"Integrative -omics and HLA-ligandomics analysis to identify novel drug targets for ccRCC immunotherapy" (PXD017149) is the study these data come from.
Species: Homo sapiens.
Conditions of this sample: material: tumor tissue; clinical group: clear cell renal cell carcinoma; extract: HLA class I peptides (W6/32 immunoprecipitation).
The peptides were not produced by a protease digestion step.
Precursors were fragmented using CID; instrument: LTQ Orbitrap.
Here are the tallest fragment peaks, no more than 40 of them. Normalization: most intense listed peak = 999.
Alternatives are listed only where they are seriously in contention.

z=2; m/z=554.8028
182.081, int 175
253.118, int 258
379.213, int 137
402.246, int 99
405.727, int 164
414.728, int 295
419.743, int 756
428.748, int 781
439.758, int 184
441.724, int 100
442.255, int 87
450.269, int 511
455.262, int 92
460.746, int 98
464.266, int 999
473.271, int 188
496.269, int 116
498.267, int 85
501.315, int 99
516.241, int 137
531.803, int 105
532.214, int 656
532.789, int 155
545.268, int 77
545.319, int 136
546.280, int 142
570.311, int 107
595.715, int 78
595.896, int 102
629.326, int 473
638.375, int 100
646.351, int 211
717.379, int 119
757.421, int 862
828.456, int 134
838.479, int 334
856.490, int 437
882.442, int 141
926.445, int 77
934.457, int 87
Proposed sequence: TERELKVAY
Posterior probability: 0.99
Modifications: none
Intensity explained: 57%
Cleavages seen: 6 of 8
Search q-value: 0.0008
From protein: KN motif and ankyrin repeat domain-containing protein 2 (KANK2, Q63ZY3)
Precursor neutral mass: 1107.591 Da
Stretches of unproven order: T1-E2, R3-E4
Assignments: 182.08 [y1 +Y], 253.12 [y2 +A], 439.76 [y7²⁺], 516.24 [b4], 629.33 [b5 +L], 757.42 [b6 +K], 379.21 [b6²⁺], 856.49 [b7 +V], 428.75 [b7²⁺], 464.27 [b8²⁺ +A], 838.48 [b7-H2O], 419.74 [b7-H2O²⁺], 455.26 [b8-H2O²⁺]